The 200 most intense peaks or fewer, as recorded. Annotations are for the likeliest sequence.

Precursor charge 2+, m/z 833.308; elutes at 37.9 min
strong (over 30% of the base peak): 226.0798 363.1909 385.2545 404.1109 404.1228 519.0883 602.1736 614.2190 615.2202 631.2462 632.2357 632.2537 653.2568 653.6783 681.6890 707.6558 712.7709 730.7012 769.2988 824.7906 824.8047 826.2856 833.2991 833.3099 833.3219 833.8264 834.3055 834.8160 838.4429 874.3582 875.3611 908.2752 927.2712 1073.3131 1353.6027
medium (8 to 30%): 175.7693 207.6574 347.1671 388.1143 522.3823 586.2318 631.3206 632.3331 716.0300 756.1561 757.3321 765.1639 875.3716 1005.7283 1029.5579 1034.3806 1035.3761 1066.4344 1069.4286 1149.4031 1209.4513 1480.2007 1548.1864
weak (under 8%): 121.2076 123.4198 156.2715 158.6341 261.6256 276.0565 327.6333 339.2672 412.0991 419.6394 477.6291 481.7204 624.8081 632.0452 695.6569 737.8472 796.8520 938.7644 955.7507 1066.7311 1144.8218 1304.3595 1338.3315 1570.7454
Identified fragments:
385.25  y3 +PLR
631.32  y5 +MD
874.36  y6 +Y[Phospho]
1034.38  y7 +C[Carbamidomethyl]
1149.40  y8 +D
404.12  b3 +ENC[Carbamidomethyl]
632.24  b5 +LD
226.08  b2-H2O
614.22  b5-H2O
824.79  parent-NH3^2+
833.31  parent^2+
1035.38  y7 isotope
Likeliest peptide: ENC[Carbamidomethyl]LDC[Carbamidomethyl]Y[Phospho]MDPLR
ID confidence: 0.99
Alternatives: n/a
Modifications: carbamidomethylation on C3, carbamidomethylation on C6 and phosphorylation on Y7 | Calculated mass: 1664.6034 Da | Backbone bonds with an ion: 6 of 11 | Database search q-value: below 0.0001 | Taxon: Homo sapiens | Neutral mass: 1664.601 Da

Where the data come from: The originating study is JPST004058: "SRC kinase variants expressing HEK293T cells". Biological source: Homo sapiens. The sample: strain: HEK293T; material: cell lysate; extract: TiO2 phosphopeptide enrichment. The digesting enzyme was trypsin.